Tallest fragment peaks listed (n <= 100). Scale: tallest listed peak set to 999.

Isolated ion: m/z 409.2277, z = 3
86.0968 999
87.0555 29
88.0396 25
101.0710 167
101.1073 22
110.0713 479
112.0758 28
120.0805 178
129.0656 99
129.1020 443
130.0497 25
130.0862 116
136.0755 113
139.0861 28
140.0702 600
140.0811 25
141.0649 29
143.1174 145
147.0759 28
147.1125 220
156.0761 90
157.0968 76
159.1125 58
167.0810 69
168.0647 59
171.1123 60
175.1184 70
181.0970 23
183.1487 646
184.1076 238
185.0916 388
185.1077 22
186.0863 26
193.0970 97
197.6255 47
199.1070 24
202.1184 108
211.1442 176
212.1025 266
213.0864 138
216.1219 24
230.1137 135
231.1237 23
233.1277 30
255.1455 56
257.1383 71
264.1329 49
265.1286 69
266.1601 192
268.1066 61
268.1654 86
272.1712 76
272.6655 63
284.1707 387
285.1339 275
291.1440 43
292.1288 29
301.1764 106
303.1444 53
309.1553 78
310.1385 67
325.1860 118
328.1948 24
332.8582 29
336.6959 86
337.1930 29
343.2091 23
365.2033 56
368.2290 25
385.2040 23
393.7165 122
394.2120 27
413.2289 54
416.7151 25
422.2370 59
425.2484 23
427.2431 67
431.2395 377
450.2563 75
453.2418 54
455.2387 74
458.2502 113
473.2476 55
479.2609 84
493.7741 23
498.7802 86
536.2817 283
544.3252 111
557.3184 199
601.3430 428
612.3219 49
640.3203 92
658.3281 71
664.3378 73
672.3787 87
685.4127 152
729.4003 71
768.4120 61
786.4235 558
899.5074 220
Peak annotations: y_1 at 147.1125, y_2 at 284.1707, y_3 at 431.2395, y_3^2+ at 216.1219, y_4 at 544.3252, y_4^2+ at 272.6655, y_5 at 601.3430, y_5^2+ at 301.1764, y_6 at 672.3787, y_6^2+ at 336.6959, y_7 at 729.4003, y_7^2+ at 365.2033, y_8 at 786.4235, y_8^2+ at 393.7165, y_9 at 899.5074, y_9^2+ at 450.2563, y_10^2+ at 498.7802, y_10^3+ at 332.8582, b_2 at 230.1137, y_1-18 at 129.1020, y_1-17 at 130.0862, y_2-18 at 266.1601, y_3-18 at 413.2289, y_8-17^2+ at 385.2040, b_2-18 at 212.1025, b_2-17 at 213.0864, b_3-18 at 309.1553, b_3-17 at 310.1385, b_4-18 at 422.2370, b_5-18 at 479.2609, b_6-18 at 536.2817, b_8-18 at 664.3378, a_1 at 101.0710, a_2 at 202.1184, internal-GA at 129.0656, internal-LG-28 at 143.1174, internal-LG at 171.1123, internal-TP-18 at 181.0970, internal-PL-28 at 183.1487, internal-GGA at 186.0863, internal-TP at 199.1070, internal-PL at 211.1442, internal-FH-28 at 257.1383, internal-PLG at 268.1654, internal-FH at 285.1339, internal-PLGG at 325.1860, internal-PLGGAG at 453.2418, internal-GLFH at 455.2387, immonium L/I at 86.0968, immonium K at 101.1073, immonium H at 110.0713, immonium F at 120.0805
Potential peptides:
1. QTPLGGAGLFHK [confident, 99%]
Elemental formula: C56H88N16O15; Intensity explained: 71%; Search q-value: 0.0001; Neutral mass: 1224.661 Da; Order not fixed by the main ion series: Q1-T2

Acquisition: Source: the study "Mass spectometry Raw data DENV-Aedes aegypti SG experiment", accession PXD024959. The study's record names Aedes aegypti and Dengue virus. The protease used was trypsin.